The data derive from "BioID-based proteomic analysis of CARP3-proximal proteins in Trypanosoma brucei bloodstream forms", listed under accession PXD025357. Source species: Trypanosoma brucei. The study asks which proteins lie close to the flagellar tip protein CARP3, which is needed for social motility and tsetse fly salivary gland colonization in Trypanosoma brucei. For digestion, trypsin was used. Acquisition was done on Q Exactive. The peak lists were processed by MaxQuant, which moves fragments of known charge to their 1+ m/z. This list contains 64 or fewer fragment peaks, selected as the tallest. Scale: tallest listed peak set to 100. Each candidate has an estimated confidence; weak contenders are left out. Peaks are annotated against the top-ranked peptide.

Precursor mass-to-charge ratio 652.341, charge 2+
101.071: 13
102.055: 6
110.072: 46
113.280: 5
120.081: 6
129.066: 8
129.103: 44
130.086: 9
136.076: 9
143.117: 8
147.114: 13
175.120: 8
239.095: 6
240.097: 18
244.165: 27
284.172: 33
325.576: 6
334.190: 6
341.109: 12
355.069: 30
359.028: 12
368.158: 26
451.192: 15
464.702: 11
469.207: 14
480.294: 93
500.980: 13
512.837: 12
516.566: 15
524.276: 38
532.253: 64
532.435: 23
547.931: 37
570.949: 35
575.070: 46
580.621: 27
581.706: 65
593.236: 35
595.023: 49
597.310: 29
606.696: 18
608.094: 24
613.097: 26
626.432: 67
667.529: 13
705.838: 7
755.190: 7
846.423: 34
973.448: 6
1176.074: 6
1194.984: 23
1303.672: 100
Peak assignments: imm Q 101.071; imm H 110.072; y1-H2O 129.103; y1-NH3 130.086; y1 147.114; b2 240.097; y2 284.172; internal-PVH 334.190; b3 368.158; b4-H2O 451.192; b4 469.207; y4 480.294; precursor 1303.672
Candidate peptides:
* [-17.0265]-QQQTQQVPVHK	very strong, 99%
PTMs: cyclisation to pyroglutamate on the N-terminus; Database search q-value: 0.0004; Organism: Trypanosoma brucei; Neutral mass: 1302.667 Da